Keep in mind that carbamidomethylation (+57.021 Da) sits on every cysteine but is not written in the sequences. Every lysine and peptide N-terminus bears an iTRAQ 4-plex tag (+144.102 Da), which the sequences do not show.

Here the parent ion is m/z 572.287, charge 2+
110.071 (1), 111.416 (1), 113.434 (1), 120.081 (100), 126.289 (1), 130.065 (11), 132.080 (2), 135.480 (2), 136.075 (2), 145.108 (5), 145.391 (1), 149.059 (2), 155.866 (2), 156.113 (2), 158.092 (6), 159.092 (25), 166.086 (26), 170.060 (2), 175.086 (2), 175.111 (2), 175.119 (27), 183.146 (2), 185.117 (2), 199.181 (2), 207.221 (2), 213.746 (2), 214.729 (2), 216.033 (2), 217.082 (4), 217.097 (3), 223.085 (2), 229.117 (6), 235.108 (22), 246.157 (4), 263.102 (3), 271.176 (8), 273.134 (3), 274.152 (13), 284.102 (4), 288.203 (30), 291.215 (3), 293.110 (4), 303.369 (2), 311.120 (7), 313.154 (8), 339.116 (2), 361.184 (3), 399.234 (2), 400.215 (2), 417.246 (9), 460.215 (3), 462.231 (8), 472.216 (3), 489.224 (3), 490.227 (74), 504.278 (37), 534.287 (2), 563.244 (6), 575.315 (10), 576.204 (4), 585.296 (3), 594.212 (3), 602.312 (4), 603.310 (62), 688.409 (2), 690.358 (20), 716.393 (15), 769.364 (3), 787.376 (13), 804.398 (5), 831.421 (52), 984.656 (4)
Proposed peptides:
* ESEIIDFF	0.99
Modified residues: only the fixed ones | Chemical formula: C51[13C]3H78N9[15N]O17 | Calculated monoisotopic mass: 1142.5617 Da | Intensity explained: 59% | Bonds covered: 7 of 7 | Neutral mass: 1142.559 Da | Order not shown by the fragments: none
Peaks accounted for:
166.086  y(1)
313.154  y(2)
274.152  b(1)
361.184  b(2)
490.227  b(3)
603.310  b(4)
716.393  b(5)
831.421  b(6)
472.216  b(3)-18
585.296  b(4)-18
246.157  a(1)
462.231  a(3)
575.315  a(4)
217.082  internal SE
229.117  internal ID
235.108  internal DF-28
263.102  internal DF
120.081  immonium F
145.108  cleaved tag

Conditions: The sample under study is from Mus musculus. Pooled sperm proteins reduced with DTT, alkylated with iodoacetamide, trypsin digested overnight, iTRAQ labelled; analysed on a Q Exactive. Sample details: material: sperm; itraq mix: Cmtm4 knockout and wild type. The enzyme used for digestion was trypsin. Recorded on Q Exactive.